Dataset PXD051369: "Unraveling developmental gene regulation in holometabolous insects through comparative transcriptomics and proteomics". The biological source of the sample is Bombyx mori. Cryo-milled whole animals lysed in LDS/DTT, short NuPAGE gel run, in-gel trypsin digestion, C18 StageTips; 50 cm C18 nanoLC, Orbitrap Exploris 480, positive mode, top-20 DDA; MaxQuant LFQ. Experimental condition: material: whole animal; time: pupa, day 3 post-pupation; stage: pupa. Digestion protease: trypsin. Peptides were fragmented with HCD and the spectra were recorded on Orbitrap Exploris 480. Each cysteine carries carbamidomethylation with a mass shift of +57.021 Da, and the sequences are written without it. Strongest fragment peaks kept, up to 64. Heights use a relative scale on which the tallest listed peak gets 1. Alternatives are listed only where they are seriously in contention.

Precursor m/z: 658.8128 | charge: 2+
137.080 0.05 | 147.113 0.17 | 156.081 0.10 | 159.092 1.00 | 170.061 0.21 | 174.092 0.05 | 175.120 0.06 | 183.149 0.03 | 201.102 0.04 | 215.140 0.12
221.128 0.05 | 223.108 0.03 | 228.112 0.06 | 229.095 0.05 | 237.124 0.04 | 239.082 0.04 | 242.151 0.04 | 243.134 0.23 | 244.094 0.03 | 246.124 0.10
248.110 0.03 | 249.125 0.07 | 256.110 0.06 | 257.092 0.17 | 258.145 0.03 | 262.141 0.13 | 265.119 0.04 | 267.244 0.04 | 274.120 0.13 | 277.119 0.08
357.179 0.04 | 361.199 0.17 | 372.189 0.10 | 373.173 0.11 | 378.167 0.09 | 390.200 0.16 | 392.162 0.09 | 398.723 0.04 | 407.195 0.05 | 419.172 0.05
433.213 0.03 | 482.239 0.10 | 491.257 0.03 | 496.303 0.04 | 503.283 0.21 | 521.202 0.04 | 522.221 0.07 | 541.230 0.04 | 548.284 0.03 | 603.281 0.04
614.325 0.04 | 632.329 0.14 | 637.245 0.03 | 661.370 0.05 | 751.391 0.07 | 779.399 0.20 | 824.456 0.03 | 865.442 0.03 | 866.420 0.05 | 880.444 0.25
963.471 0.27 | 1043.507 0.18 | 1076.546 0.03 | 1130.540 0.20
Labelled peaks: 147.11: y(1)+, 159.09: imm W, 215.14: internal EL-CO, 221.13: internal TF-CO, 237.12: internal YT-CO, 242.15: internal LQ, 243.13: internal EL, 244.09: internal QD, 246.12: a(2)+, 249.13: internal TF, 256.11: b(2)-H2O+, 262.14: y(2)+, 265.12: internal YT, 274.12: b(2)+, 277.12: internal FE, 357.18: internal LQD, 372.19: y(3)-H2O+, 373.17: y(3)-NH3+, 378.17: internal TFE, 390.20: y(3)+, 419.17: b(3)-H2O+, 503.28: y(4)+, 541.23: internal YTFE, 632.33: y(5)+, 779.40: y(6)+, 880.44: y(7)+, 1043.51: y(8)+, 1130.54: y(9)+
Peptide call: WSYTFELQDK (prob. 99%)
Calculated mass: 1315.6085 Da; Share of listed intensity explained: 63%; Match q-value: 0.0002; Neutral mass: 1315.611 Da; Order not fixed by the main ion series: none